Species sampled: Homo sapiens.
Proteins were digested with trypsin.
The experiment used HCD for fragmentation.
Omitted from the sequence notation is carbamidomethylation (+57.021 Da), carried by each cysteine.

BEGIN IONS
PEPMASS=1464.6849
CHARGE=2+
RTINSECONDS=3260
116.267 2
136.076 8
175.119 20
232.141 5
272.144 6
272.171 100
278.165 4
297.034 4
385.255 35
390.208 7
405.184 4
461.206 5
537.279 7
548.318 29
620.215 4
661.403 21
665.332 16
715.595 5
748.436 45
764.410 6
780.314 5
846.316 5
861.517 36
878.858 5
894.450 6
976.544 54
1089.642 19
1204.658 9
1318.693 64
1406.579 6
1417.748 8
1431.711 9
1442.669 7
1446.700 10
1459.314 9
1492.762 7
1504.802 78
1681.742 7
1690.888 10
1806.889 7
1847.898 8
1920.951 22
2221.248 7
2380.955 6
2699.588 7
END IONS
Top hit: YTQGTGGDEVDDSVSVNDIDLSLYIPR
P(correct): 0.99
PTMs: none
Bond coverage: 14 of 26
Taxon: Homo sapiens
Order taken from the database: Y1-D8, E9-V10, S13-V14, S15-V16, D18-I19
Labelled peaks:
- 136.076: imm Y
- 175.119: y1
- 272.171: y2
- 385.255: y3
- 548.318: y4
- 661.403: y5
- 748.436: y6
- 780.314: b8
- 861.517: y7
- 894.450: y16-H2O 2+
- 976.544: y8
- 1204.658: y10
- 1318.693: y11
- 1406.579: b14-H2O
- 1504.802: y13
- 1690.888: y15
- 1920.951: y17